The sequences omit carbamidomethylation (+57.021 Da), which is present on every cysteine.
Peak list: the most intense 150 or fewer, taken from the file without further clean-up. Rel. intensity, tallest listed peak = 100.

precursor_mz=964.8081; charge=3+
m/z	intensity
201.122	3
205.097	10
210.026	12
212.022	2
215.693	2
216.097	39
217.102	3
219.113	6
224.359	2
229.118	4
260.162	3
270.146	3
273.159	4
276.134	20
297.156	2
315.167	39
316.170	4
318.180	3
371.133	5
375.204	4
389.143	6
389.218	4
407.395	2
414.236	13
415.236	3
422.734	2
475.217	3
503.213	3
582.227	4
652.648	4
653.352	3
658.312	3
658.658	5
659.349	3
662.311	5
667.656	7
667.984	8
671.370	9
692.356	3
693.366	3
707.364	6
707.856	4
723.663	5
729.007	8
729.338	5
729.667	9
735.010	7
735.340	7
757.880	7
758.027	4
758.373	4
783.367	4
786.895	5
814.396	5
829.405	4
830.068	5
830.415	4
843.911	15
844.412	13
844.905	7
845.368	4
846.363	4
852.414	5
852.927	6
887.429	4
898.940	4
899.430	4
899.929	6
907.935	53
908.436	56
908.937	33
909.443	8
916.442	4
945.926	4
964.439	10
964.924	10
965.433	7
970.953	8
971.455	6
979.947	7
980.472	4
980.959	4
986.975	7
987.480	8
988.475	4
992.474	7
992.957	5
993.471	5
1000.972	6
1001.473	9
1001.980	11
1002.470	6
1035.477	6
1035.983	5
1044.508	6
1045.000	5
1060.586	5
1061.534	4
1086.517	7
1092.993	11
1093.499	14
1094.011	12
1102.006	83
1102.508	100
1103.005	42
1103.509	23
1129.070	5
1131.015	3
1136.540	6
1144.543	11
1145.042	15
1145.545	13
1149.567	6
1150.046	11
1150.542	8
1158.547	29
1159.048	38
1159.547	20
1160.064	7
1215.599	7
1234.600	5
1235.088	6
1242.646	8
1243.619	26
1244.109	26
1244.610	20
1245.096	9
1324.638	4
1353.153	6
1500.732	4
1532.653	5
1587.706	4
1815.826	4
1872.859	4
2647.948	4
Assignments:
* 260.162 = y3
* 1001.473 = y19++
* 216.097 = b2
* 315.167 = b3
* 414.236 = b4
* 671.370 = b6
* 1242.646 = b11
* 707.364 = b13++
* 757.880 = b14++
* 843.911 = b16++
* 907.935 = b17++
* 1000.972 = b18++
* 1044.508 = b19++
* 1102.006 = b20++
* 1158.547 = b21++
* 1243.619 = b23++
* 389.218 = y4-H2O
* 992.957 = y19-NH3++
* 297.156 = b3-H2O
* 653.352 = b6-H2O
* 898.940 = b17-H2O++
* 992.474 = b18-NH3++
* 1035.477 = b19-H2O++
* 1092.993 = b20-H2O++
* 1150.046 = b21-NH3++
* 1234.600 = b23-H2O++
* 201.122 = internal DL-CO
* 205.097 = internal GF
* 219.113 = internal FA
* 229.118 = internal DL
* 276.134 = internal GFA
* 318.180 = internal LGF
* 371.133 = internal WSD-H2O
* 375.204 = internal GFAV
* 389.143 = internal WSD
* 217.102 = b2 M+1
* 316.170 = b3 M+1
* 415.236 = b4 M+1
* 844.412 = b16++ M+1
* 908.436 = b17++ M+1
* 908.937 = b17++ M+2
* 909.443 = b17++ M+3
* 1001.980 = y19++ M+1
* 1035.983 = b19-H2O++ M+1
* 1093.499 = b20-H2O++ M+1
* 1102.508 = b20++ M+1
* 1103.005 = b20++ M+2
* 1103.509 = b20++ M+3
* 1150.542 = b21-NH3++ M+1
* 1159.048 = b21++ M+1
* 1159.547 = b21++ M+2
Top candidate: SQVVKEGYTIHGNTGDQWSDLLGFAVA
Estimated probability: 0.99
Chemical formula: C129H194N34O42 | Calculated monoisotopic mass: 2891.4090 Da | Mass error: -2.3 ppm | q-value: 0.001 | Precursor neutral mass: 2891.402 Da | Termini: one end was not made by the enzyme

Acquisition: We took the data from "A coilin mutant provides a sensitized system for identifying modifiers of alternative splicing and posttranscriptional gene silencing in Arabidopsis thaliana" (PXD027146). Organism of origin: Arabidopsis thaliana. Conditions of this sample: strain: Col-0; material: seedlings; time: 2 weeks old. The proteins were cleaved with trypsin. Measured on Q Exactive (HCD).